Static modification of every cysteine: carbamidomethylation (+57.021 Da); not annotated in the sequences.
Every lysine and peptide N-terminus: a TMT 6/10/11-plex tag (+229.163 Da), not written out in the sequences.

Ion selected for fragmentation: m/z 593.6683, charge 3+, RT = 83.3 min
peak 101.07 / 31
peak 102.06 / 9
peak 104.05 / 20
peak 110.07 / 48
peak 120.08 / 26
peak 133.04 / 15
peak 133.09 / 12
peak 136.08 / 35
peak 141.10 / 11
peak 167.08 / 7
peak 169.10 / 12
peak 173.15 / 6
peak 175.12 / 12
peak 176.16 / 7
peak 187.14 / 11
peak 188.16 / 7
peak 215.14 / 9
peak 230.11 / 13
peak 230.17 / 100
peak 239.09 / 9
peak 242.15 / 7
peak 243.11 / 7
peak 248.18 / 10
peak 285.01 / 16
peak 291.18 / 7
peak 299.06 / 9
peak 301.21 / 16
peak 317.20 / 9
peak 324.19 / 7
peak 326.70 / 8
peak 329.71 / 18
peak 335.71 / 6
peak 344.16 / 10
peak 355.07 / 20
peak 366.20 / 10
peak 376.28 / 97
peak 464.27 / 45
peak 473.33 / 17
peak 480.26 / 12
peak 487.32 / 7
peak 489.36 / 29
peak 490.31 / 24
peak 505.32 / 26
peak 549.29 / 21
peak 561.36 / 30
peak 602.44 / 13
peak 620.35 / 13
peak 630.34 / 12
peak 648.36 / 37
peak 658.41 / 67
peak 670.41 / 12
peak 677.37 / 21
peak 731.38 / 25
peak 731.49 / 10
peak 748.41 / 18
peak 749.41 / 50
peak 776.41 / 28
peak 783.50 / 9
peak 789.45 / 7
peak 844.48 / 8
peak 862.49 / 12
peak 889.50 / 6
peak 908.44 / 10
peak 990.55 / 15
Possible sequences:
1) MSTVTIQMPANK - firm
Mods: only the fixed ones; Error: -0.3 ppm; Intensity explained: 44%; Bond coverage: 9 of 11; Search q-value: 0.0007; Protein match: Complement C3 (C3, A0A8C0NYP3); Position in protein: 133-144; Organism: Canis lupus; Peptide ends: one end was not made by the enzyme; Order not shown by the fragments: M1-T3
Peak assignments:
peak 101.07 / 31 immonium Q
peak 102.06 / 9 unknown
peak 104.05 / 20 immonium M
peak 110.07 / 48 unknown
peak 120.08 / 26 unknown
peak 133.04 / 15 unknown
peak 133.09 / 12 unknown
peak 136.08 / 35 unknown
peak 141.10 / 11 unknown
peak 167.08 / 7 unknown
peak 169.10 / 12 unknown
peak 173.15 / 6 unknown
peak 175.12 / 12 unknown
peak 176.16 / 7 unknown
peak 187.14 / 11 unknown
peak 188.16 / 7 unknown
peak 215.14 / 9 unknown
peak 230.11 / 13 unknown
peak 230.17 / 100 tag ion
peak 239.09 / 9 unknown
peak 242.15 / 7 unknown
peak 243.11 / 7 unknown
peak 248.18 / 10 unknown
peak 285.01 / 16 unknown
peak 291.18 / 7 unknown
peak 299.06 / 9 unknown
peak 301.21 / 16 unknown
peak 317.20 / 9 unknown
peak 324.19 / 7 unknown
peak 326.70 / 8 unknown
peak 329.71 / 18 y4++
peak 335.71 / 6 unknown
peak 344.16 / 10 unknown
peak 355.07 / 20 unknown
peak 366.20 / 10 unknown
peak 376.28 / 97 y1
peak 464.27 / 45 unknown
peak 473.33 / 17 unknown
peak 480.26 / 12 unknown
peak 487.32 / 7 unknown
peak 489.36 / 29 unknown
peak 490.31 / 24 y2
peak 505.32 / 26 unknown
peak 549.29 / 21 b3
peak 561.36 / 30 y3
peak 602.44 / 13 unknown
peak 620.35 / 13 unknown
peak 630.34 / 12 b4-H2O
peak 648.36 / 37 b4
peak 658.41 / 67 y4
peak 670.41 / 12 unknown
peak 677.37 / 21 unknown
peak 731.38 / 25 unknown
peak 731.49 / 10 unknown
peak 748.41 / 18 unknown
peak 749.41 / 50 b5
peak 776.41 / 28 unknown
peak 783.50 / 9 unknown
peak 789.45 / 7 y5
peak 844.48 / 8 b6-H2O
peak 862.49 / 12 b6
peak 889.50 / 6 unknown
peak 908.44 / 10 unknown
peak 990.55 / 15 b7

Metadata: The analysed material came from Canis lupus familiaris. The sample: material: cerebrospinal fluid. Digestion of the proteins employed trypsin. The mass spectrometer was Q Exactive Plus.